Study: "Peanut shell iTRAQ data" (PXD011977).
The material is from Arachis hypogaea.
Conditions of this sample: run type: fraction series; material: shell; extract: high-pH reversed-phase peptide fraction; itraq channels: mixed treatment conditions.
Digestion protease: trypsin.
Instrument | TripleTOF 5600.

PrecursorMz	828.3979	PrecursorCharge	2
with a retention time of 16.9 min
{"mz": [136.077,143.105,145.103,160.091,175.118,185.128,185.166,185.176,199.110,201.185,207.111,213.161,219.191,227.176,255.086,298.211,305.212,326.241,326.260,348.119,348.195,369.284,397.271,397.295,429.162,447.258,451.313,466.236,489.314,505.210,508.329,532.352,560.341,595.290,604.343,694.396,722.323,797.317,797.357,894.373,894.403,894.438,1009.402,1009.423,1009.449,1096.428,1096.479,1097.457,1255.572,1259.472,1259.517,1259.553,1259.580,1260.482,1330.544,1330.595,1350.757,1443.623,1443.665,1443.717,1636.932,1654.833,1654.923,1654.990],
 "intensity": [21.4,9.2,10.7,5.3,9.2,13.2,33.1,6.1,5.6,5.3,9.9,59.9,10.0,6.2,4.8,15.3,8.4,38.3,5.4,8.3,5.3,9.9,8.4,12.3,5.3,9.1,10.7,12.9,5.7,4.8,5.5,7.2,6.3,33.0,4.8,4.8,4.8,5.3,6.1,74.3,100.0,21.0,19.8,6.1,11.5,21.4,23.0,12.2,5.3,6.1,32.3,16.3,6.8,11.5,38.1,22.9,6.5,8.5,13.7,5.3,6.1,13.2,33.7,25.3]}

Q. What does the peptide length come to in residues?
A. The peptide has 14 residues.

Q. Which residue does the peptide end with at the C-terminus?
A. R, that is, arginine.

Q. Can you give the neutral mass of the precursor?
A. 1654.781 Da, which is the difference m/z − 1.00728 multiplied by 2.

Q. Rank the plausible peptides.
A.
#1 VILAYSDPSDEYQR - 0.99

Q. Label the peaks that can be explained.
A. 136.077 is Imm-Y; 175.118 is y1; 185.128 is internal-LA; 185.166 is a2; 213.161 is b2; 227.176 is internal-IL; 298.211 is internal-ILA; 326.241 is b3; 429.162 is internal-PSDE; 466.236 is y3; 505.210 is y8²⁺; 560.341 is b5; 595.290 is y4; 722.323 is y12²⁺; 797.357 is y6; 894.403 is y7; 1009.423 is y8; 1259.517 is y10; 1330.544 is y11; 1443.623 is y12

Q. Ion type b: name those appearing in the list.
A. b2, b3 and b5.

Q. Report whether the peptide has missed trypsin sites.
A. The peptide contains none.

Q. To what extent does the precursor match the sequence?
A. The calculated m/z comes out at 828.3992, for an error of -1.6 ppm.

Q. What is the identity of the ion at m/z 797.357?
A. For m/z 797.357, the assignment is y6: the last 6 residues (SDEYQR), charge 1+.